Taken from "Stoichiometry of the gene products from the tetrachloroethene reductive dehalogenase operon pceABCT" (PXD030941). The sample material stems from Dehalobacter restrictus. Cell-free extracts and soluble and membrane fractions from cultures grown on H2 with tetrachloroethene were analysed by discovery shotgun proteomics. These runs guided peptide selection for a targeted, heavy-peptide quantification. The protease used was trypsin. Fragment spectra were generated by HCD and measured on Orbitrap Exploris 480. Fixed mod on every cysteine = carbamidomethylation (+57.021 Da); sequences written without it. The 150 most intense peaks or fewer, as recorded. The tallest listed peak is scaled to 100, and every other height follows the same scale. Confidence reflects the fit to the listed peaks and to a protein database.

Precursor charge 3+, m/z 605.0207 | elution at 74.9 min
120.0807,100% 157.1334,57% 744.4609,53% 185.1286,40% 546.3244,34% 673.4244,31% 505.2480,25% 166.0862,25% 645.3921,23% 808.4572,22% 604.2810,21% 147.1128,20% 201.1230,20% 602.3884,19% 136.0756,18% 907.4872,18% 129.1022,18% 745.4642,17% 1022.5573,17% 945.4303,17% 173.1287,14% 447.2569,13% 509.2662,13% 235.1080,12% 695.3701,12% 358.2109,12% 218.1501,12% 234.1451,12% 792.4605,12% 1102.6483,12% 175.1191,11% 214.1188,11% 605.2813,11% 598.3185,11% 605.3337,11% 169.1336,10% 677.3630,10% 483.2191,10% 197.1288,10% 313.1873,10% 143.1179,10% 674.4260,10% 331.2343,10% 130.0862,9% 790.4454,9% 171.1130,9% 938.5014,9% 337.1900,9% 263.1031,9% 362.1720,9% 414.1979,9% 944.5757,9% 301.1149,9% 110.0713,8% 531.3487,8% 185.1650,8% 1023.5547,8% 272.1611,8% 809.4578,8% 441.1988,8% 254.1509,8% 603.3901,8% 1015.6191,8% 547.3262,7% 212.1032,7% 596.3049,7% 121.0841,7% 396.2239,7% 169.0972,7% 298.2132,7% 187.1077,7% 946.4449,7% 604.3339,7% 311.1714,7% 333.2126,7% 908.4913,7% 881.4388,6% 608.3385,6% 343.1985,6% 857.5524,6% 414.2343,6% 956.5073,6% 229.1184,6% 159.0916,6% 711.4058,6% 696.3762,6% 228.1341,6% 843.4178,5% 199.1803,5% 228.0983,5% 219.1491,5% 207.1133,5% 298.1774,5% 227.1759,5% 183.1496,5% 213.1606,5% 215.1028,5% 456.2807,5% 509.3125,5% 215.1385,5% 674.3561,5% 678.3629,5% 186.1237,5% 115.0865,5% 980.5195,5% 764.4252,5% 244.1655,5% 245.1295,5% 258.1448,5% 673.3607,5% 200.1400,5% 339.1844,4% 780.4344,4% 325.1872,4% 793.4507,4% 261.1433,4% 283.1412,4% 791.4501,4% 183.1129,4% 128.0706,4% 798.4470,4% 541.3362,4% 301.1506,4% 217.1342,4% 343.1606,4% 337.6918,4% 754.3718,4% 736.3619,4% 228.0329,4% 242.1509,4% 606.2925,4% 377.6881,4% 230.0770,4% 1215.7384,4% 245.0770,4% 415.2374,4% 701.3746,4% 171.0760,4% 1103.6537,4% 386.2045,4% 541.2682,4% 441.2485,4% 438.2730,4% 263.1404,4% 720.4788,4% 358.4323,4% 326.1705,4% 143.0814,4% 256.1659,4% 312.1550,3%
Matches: not identified
Measured neutral mass: 1812.040 Da